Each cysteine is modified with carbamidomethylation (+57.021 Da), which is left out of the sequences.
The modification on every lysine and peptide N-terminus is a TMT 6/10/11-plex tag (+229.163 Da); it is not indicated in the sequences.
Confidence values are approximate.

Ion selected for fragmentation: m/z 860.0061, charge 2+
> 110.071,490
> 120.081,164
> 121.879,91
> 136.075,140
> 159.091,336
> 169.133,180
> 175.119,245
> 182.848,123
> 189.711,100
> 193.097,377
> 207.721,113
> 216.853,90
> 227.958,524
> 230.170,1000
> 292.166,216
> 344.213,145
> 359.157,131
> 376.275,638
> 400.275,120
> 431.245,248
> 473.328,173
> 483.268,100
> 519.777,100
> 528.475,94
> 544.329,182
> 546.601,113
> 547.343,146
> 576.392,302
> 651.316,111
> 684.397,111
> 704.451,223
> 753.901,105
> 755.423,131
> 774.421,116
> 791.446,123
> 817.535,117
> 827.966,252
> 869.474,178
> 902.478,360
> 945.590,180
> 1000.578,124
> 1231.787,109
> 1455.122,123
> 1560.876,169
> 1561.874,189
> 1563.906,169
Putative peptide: NSITEQLQSLK (secure, 99%)
Monoisotopic mass: 1717.9980 Da
Intensity explained: 38%
Protein match: Muscle-specific protein 300 kDa (Msp300, M9MRD1)
Protein's organism: Drosophila melanogaster
Neutral mass: 1717.998 Da
Interpreted peaks:
ion	m/z
whole tag	230.170
b1	344.213
TEQ internal	359.157
y1	376.275
b2	431.245
b3	544.329
y3	576.392
y4	704.451
b5	774.421
y5	817.535
b6	902.478
y6	945.590

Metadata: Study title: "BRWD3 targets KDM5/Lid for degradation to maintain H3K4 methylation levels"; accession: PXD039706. Species: Drosophila melanogaster. Experimental condition: material: embryos; time: 18-24 h after egg laying; extract: anti-HA immunoprecipitation; mixed conditions: BRWD3-HA IP and Oregon-R control IP, 3 replicates each. Enzymatic digestion was performed using trypsin. Tandem mass spectra were obtained on Orbitrap Fusion by means of HCD fragmentation.